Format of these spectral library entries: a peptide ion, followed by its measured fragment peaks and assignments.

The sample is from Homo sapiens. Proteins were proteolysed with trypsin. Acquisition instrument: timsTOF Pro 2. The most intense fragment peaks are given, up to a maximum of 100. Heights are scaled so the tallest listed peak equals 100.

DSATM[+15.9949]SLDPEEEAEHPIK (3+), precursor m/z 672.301
1. 249.0900  5% [internal-TM[+15.9949]]
2. 260.1140  4%
3. 267.1080  3% [internal-EH]
4. 348.1590  4% [internal-M[+15.9949]SL]
5. 357.2450  17% [y3]
6. 375.1450  4% [b4]
7. 389.1490  4%
8. 396.1510  4%
9. 415.7040  4%
10. 418.5800  9%
11. 445.1820  5%
12. 463.1820  10% [internal-M[+15.9949]SLD]
13. 475.2130  3%
14. 485.1750  6%
15. 492.2390  4%
16. 494.3040  11% [y4]
17. 506.1740  3%
18. 515.2360  3%
19. 518.8120  4%
20. 522.2100  4%
21. 527.2730  4%
22. 542.3040  6%
23. 577.3220  6%
24. 581.2710  22% [y10-NH3²⁺]
25. 590.2920  8%
26. 591.2080  8% [b6-H2O]
27. 599.2750  8%
28. 599.9500  5%
29. 600.7010  6%
30. 604.9420  8% [y16³⁺]
31. 605.6260  7%
32. 609.2170  10% [b6]
33. 623.3460  13% [y5]
34. 647.8000  6%
35. 694.3920  12% [y6]
36. 694.8300  5% [y12-H2O²⁺]
37. 704.3300  32%
38. 710.6600  5%
39. 718.2460  4%
40. 720.3500  5%
41. 723.3140  4%
42. 724.9650  4%
43. 743.3800  3%
44. 747.3490  4% [y13²⁺]
45. 747.8610  32%
46. 751.0170  3%
47. 758.4150  4%
48. 760.3530  5%
49. 770.8500  4%
50. 775.8480  4%
51. 788.4200  4%
52. 790.3230  5%
53. 804.4250  3%
54. 812.3410  11%
55. 813.8640  4%
56. 820.3200  4%
57. 821.3440  6%
58. 823.0050  4%
59. 823.4190  29% [y7]
60. 824.4350  5%
61. 826.3840  7%
62. 834.3820  6%
63. 837.3290  10% [b8]
64. 838.7280  6%
65. 855.3640  7%
66. 861.3540  3%
67. 863.1630  6%
68. 864.3840  4%
69. 871.8970  4%
70. 876.4270  4%
71. 878.3600  5% [b16²⁺]
72. 888.9290  3%
73. 896.4370  5%
74. 897.9150  5% [y16-H2O²⁺]
75. 906.9340  6% [y16²⁺]
76. 911.9350  4%
77. 919.3760  3%
78. 919.9700  4%
79. 923.9240  4%
80. 934.5410  7%
81. 936.4060  3%
82. 938.5010  4%
83. 952.4790  30% [y8]
84. 999.1340  6%
85. 1081.5031  22% [y9]
86. 1114.0050  4%
87. 1127.4540  6%
88. 1132.6420  4%
89. 1144.5330  3%
90. 1178.5620  100% [y10]
91. 1261.6281  4%
92. 1293.5890  27% [y11]
93. 1640.7390  13% [y14]
94. 1678.7150  5%
95. 1687.8060  11%
96. 1741.7889  48% [y15]
97. 1777.8170  7%
98. 1787.1710  10%
99. 1996.9771  18%
100. 2345.0481  14%
Reliability: 0.99

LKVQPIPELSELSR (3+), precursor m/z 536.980
1. 260.1950  4%
2. 296.1140  5%
3. 326.2320  4%
4. 327.2030  3%
5. 330.1620  3% [internal-ELS]
6. 339.1990  4% [internal-QPI]
7. 342.1330  4%
8. 356.2200  3%
9. 367.2230  3%
10. 368.5740  4%
11. 377.2310  3%
12. 382.1980  3%
13. 383.6980  4%
14. 393.0780  4%
15. 398.2260  3%
16. 406.2760  7%
17. 438.2730  4%
18. 443.2010  7%
19. 452.3070  14%
20. 459.9200  3%
21. 461.2490  3%
22. 469.3110  17% [b4]
23. 475.0380  4%
24. 477.1930  3%
25. 480.2560  2%
26. 486.2790  4%
27. 488.6940  5%
28. 504.3130  4%
29. 504.8350  5%
30. 506.2660  3%
31. 507.5610  5%
32. 521.3420  8%
33. 524.2220  3%
34. 525.3220  4%
35. 530.4010  2%
36. 531.5160  6%
37. 534.3830  3%
38. 552.2610  4%
39. 563.3900  4%
40. 566.3580  8% [b5]
41. 574.3320  2%
42. 585.2550  3%
43. 587.4170  2%
44. 591.3040  28% [y5]
45. 595.3640  2%
46. 612.8220  4%
47. 613.3190  7%
48. 625.7790  5%
49. 630.3490  3%
50. 643.2890  4%
51. 649.3750  3%
52. 651.4490  9% [a6]
53. 661.3130  4%
54. 663.3870  3%
55. 668.3350  6%
56. 676.3890  2%
57. 678.4120  3%
58. 679.4400  24% [b6]
59. 680.2370  3%
60. 682.3400  3%
61. 685.3220  8%
62. 686.4950  3%
63. 688.3720  3%
64. 700.3850  3%
65. 702.8540  5%
66. 704.4030  30% [y6]
67. 705.3950  6%
68. 714.3290  3%
69. 719.8470  6%
70. 722.3890  4%
71. 729.0390  5%
72. 730.3390  9%
73. 748.4360  10% [y13²⁺]
74. 765.8000  3%
75. 774.3730  3%
76. 780.3740  4%
77. 787.3550  3%
78. 811.4410  3%
79. 815.4200  3% [y7-H2O]
80. 817.4880  2%
81. 828.4310  2%
82. 833.4340  9% [y7]
83. 833.5880  2%
84. 842.4530  7%
85. 844.4220  3%
86. 849.5030  6%
87. 895.4240  4%
88. 906.5510  10%
89. 915.3890  2%
90. 930.4830  100% [y8]
91. 932.4860  6%
92. 955.3940  4%
93. 959.5690  4%
94. 992.6310  5%
95. 1020.6220  4%
96. 1118.5140  3%
97. 1142.6200  3%
98. 1340.5830  12%
99. 1376.6990  6%
100. 1809.0780  6%
Reliability: 0.99

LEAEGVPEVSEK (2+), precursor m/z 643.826
1. 215.1330  3%
2. 243.1340  6% [b2]
3. 258.1610  6%
4. 287.6690  3%
5. 324.1520  2%
6. 358.1260  3%
7. 363.1960  7%
8. 373.7100  2%
9. 381.2100  2%
10. 383.2000  2%
11. 425.2630  3%
12. 427.1750  3%
13. 443.2110  3% [b4]
14. 452.2460  2%
15. 458.2230  3%
16. 462.2510  6% [y4]
17. 482.2150  4% [b5-H2O]
18. 486.2310  7%
19. 491.2230  3%
20. 496.2510  3%
21. 497.2550  5%
22. 500.2510  4%
23. 507.3050  2%
24. 511.1880  2%
25. 518.7760  3%
26. 528.2710  2%
27. 531.2640  2%
28. 533.2880  2%
29. 539.2880  3%
30. 542.2300  2%
31. 543.7460  3%
32. 549.6800  2%
33. 553.3150  3%
34. 570.2920  3%
35. 571.2980  10%
36. 573.3780  4%
37. 578.3380  3%
38. 582.2940  3%
39. 587.3430  4%
40. 588.2640  3%
41. 599.3010  25% [b6]
42. 601.2900  2%
43. 604.7630  2%
44. 611.2970  2%
45. 623.3420  4%
46. 625.9140  3%
47. 634.3670  7%
48. 635.3470  3%
49. 637.8580  2%
50. 656.3300  5%
51. 688.3480  100% [y6]
52. 689.5030  2%
53. 696.3050  2%
54. 697.4060  2%
55. 698.3330  2%
56. 701.3720  2%
57. 702.3040  3%
58. 713.3400  4%
59. 718.3640  2%
60. 733.4270  2%
61. 769.3840  7%
62. 777.4170  5%
63. 779.4070  3%
64. 787.4200  10% [y7]
65. 795.4280  2%
66. 804.4320  4%
67. 810.3920  2%
68. 831.4540  2%
69. 842.5110  3%
70. 844.4410  38% [y8]
71. 861.4720  4%
72. 887.3420  3%
73. 892.5130  2%
74. 894.3920  4%
75. 931.5330  2%
76. 932.4760  8%
77. 948.3860  3%
78. 949.4680  4%
79. 953.4900  2%
80. 955.4680  8% [y9-H2O]
81. 966.4350  2%
82. 968.4710  5%
83. 973.4870  23% [y9]
84. 988.4400  2%
85. 1040.5580  2%
86. 1042.5740  3%
87. 1044.5170  80% [y10]
88. 1047.4640  4%
89. 1069.5320  2%
90. 1076.5770  2%
91. 1088.4360  2%
92. 1155.5670  4% [y11-H2O]
93. 1230.6121  5%
94. 1270.6790  4%
95. 1285.6820  19%
96. 1288.6949  25%
97. 1289.6710  5%
98. 1361.6440  7%
99. 1632.7480  5%
100. 2110.0371  6%
Reliability: 0.99

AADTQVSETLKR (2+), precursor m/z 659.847
1. 259.1110  4%
2. 270.1040  7%
3. 303.2120  1% [y2]
4. 313.1540  9%
5. 356.2320  3%
6. 430.2340  3%
7. 459.2180  6% [a5]
8. 467.2240  5%
9. 469.2190  11%
10. 483.1520  4%
11. 484.2810  4%
12. 486.8020  5%
13. 487.2100  5% [b5]
14. 509.2870  14%
15. 509.7950  18%
16. 516.2460  2%
17. 516.3500  2%
18. 517.4100  3%
19. 517.6430  3%
20. 518.3450  3%
21. 519.2520  3%
22. 522.8010  4%
23. 531.2930  1% [y9²⁺]
24. 552.2430  4%
25. 557.2370  4%
26. 559.3070  7%
27. 567.2420  2%
28. 586.3030  5%
29. 587.2800  1%
30. 603.8230  6%
31. 605.8120  12%
32. 615.3360  7% [y11-H2O²⁺]
33. 646.3800  8% [y5]
34. 648.2560  4%
35. 651.3460  4% [precursor-NH3²⁺]
36. 655.6320  3%
37. 655.7610  2%
38. 665.8720  4%
39. 669.2490  2%
40. 698.3710  4%
41. 733.4210  74% [y6]
42. 785.3520  3%
43. 803.3670  3%
44. 814.4770  3% [y7-H2O]
45. 816.4940  4%
46. 832.4780  100% [y7]
47. 832.6120  2%
48. 834.6050  2%
49. 844.4540  6%
50. 901.4960  4%
51. 903.4090  9% [b9]
52. 911.4340  3%
53. 923.4770  7%
54. 942.5350  12% [y8-H2O]
55. 943.5220  3% [y8-NH3]
56. 956.4780  2%
57. 960.5420  31% [y8]
58. 986.5120  5%
59. 999.4790  3% [b10-NH3]
60. 1015.3930  1%
61. 1061.6050  6% [y9]
62. 1177.6200  4%
63. 1231.6010  4%
64. 1318.7120  74%
65. 1320.3361  17%
Reliability: 0.99